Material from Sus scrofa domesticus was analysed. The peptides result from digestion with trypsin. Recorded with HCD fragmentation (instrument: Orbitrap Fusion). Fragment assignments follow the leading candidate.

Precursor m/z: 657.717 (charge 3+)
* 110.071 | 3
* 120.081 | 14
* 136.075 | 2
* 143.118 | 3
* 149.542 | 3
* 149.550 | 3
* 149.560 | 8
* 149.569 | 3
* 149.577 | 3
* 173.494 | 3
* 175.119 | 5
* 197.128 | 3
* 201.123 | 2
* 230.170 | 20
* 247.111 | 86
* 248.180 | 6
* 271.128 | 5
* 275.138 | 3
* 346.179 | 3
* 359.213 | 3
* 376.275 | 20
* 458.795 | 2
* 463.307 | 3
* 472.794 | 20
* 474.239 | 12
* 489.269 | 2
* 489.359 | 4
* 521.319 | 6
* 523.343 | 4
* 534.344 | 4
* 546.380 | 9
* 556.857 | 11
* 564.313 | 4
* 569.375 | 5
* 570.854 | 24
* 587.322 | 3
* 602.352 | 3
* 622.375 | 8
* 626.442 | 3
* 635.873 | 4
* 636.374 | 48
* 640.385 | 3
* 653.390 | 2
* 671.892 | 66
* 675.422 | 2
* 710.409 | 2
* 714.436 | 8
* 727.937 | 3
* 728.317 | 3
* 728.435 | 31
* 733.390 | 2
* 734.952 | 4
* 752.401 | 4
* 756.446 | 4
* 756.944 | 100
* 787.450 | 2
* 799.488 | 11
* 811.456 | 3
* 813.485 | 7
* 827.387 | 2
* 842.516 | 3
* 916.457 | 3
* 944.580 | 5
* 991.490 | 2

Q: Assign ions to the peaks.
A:
247.111: y2
346.179: y3
359.213: b1
474.239: b2
587.322: b3
944.580: b4
472.794: b4++
521.319: b5++
570.854: b6++
636.374: b7++
671.892: b8++
728.435: b9++
756.944: b10++
813.485: b11++
197.128: int(PV)
230.170: cleaved tag

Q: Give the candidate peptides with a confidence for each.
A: [+229.1629]-EDIK[+229.1629]PVMALGIVPM (prob. 99%)

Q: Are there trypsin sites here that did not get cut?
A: Missed cleavages: none.

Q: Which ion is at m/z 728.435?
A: At m/z 728.435 the ion is b9++, which denotes the first 9 residues (EDIKPVMAL), charge 2+.

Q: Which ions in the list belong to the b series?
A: b1, b2, b3, b4, b5, b6, b7, b8, b9, b10 and b11.